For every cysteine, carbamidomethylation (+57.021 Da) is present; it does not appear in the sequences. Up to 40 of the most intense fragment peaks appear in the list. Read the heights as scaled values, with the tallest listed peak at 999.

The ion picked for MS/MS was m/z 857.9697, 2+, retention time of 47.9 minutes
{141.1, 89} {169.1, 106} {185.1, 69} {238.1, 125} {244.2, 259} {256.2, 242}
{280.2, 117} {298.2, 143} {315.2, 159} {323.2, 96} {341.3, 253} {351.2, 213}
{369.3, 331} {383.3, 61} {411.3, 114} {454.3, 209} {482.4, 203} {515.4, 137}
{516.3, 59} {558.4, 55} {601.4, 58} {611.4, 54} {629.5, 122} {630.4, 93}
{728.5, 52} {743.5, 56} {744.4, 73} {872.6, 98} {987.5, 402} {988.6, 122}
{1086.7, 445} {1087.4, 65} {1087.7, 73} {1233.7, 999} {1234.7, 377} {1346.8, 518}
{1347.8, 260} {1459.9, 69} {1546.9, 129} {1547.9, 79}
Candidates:
  APSIIFVDEIDSIAPK (confidence 99%)
PTMs: none | Calculated monoisotopic mass: 1713.9189 Da | Species: Nitrosopumilus maritimus | Neutral mass: 1713.925 Da
Peak annotations:
ion	m/z
y11+	1233.7
y12+	1346.8
y10+	1086.7
y9+	987.5
y11+ 13C	1234.7
b4+	369.3
y12+ 13C	1347.8
y2+	244.2
a4+	341.3
b3+	256.2
b4-H2O+	351.2
a5+	454.3
b5+	482.4
y3+	315.2
y3-NH3+	298.2
y5+	515.4
y14+	1546.9
b3-H2O+	238.1
y9+ 13C	988.6
b6+	629.5
y4-NH3+	411.3
b2+	169.1
y8+	872.6
y6+	630.4
a2+	141.1
y14+ 13C	1547.9
y13+	1459.9
y5+ 13C	516.3
a6+	601.4
y7+	743.5
b6-H2O+	611.4
b7+	728.5

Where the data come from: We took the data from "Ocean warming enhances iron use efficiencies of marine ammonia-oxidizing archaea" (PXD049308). Sample organism: Nitrosopumilus maritimus SCM1. Recorded for this sample: strain: SCM1; material: whole cells; medium: trace metal clean medium with 1 mM ammonia. Enzyme used for proteolysis: trypsin. Data acquired on Orbitrap Fusion. MS2 resolution: low (0.5 m/z tolerance).